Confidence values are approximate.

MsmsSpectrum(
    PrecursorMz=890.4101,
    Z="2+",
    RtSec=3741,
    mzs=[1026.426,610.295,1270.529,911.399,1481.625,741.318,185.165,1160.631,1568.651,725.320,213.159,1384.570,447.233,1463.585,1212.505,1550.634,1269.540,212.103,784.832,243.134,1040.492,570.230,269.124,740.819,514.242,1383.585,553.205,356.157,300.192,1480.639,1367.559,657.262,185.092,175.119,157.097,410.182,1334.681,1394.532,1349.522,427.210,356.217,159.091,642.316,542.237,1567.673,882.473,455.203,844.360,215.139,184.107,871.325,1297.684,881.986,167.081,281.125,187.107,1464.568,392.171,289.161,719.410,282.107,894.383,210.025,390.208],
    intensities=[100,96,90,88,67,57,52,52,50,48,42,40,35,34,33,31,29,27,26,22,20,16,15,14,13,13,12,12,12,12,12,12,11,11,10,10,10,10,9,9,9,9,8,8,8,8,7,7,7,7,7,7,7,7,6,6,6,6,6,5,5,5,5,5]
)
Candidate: IVSPNGWDWDYGTNR, 0.99
PTMs: none; Elemental formula: C80H110N22O25; Calculated mass: 1778.8012 Da; Share of listed intensity explained: 56%; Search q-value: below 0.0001; From protein: Amidase domain-containing protein (SMACR_00040, A0A8S8ZLD5); Neutral mass: 1778.806 Da
Peaks accounted for:
ion	m/z
SP-CO internal	157.097
immonium W	159.091
SP-H2O internal	167.081
y1+	175.119
PN-CO internal	184.107
SP internal	185.092
a2+	185.165
VS internal	187.107
PN internal	212.103
b2+	213.159
PNG internal	269.124
y2+	289.161
b3+	300.192
SPNG internal	356.157
y3+	390.208
y4+	447.233
PNGW internal	455.203
PNGWD internal	570.230
y5+	610.295
y6+	725.320
y12++	740.819
y7-NH3+	894.383
y7+	911.399
y8+	1026.426
y9+	1212.505
y10+	1269.540
y11+	1383.585
y12-NH3+	1463.585
y12+	1480.639
y13-NH3+	1550.634
y13+	1567.673

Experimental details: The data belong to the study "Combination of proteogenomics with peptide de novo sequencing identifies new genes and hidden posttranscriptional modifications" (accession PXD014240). This sample is of Sordaria macrospora origin. Sample conditions: strain: R19027 (wild type); genotype: wild type; genome: PRJNA391581; material: mycelium; time: 7 days; medium: BMM liquid medium; method: trypsin digestion, pH 8. Digestion: trypsin.